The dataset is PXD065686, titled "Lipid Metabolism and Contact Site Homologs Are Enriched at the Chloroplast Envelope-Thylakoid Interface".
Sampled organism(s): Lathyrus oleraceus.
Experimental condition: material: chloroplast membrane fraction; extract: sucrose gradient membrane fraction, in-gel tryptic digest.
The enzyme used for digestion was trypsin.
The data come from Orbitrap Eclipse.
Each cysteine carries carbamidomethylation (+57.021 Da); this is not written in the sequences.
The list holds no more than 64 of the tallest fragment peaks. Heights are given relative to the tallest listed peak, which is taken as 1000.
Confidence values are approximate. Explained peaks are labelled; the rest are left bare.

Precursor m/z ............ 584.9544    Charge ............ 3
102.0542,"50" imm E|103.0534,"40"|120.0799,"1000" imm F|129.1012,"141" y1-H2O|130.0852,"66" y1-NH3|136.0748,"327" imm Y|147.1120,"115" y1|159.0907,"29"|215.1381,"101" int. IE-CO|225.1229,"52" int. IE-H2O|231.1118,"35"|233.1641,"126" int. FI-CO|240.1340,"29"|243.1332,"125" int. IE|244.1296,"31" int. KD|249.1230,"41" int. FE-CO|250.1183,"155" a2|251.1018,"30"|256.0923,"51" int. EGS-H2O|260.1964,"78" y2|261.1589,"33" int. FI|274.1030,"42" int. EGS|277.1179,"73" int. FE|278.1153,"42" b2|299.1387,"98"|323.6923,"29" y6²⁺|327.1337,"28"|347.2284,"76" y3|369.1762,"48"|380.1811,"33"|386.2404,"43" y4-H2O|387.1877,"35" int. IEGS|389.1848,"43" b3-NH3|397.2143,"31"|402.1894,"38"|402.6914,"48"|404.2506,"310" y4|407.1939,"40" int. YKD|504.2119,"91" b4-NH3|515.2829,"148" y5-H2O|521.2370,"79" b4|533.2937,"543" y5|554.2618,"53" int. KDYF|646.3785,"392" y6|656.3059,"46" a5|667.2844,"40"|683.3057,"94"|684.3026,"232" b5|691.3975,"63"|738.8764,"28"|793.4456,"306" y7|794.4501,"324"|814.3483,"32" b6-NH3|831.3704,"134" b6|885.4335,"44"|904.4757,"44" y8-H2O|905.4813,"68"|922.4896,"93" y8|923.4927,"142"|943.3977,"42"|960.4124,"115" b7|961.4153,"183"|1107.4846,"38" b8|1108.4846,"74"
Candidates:
1) NYKDYFEFIEGSLK [0.99]
Precursor error: +0.4 ppm | Cleavages seen: 11 of 13 | Protein match: Uncharacterized protein (KIW84_065769, A0A9D4WI43) | Protein positions: 94-107 | Species: Pisum sativum | Precursor neutral mass: 1751.841 Da